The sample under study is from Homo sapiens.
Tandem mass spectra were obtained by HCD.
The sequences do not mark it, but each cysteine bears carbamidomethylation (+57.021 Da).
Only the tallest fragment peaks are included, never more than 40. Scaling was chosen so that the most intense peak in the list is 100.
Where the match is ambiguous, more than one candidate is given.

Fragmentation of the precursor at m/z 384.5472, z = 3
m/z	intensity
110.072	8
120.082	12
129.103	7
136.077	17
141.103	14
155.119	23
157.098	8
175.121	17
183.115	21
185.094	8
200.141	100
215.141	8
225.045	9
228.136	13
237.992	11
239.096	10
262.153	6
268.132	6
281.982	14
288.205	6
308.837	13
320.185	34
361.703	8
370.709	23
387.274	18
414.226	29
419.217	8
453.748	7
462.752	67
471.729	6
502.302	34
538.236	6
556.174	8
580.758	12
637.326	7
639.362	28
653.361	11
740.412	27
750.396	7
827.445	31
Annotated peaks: 175.12 is y1 +R; 288.21 is y2 +I; 387.27 is y3 +V; 502.30 is y4 +D; 639.36 is y5 +H; 320.19 is y5++; 740.41 is y6 +T; 370.71 is y6++; 827.45 is y7 +S; 414.23 is y7++; 462.75 is y8++ +P; 308.84 is y8+++; 228.14 is b2 +NI; 361.70 is y6-H2O++; 453.75 is y8-H2O++; 200.14 is a2; 157.10 is int(PS-CO); 185.09 is int(PS); 110.07 is imm(H)
Proposed peptide: NIPSTHDVIR - 99%
Backbone bonds with an ion: 8 of 9; Source protein: Cyclin-G2 (CCNG2, Q16589); Protein positions: 118-127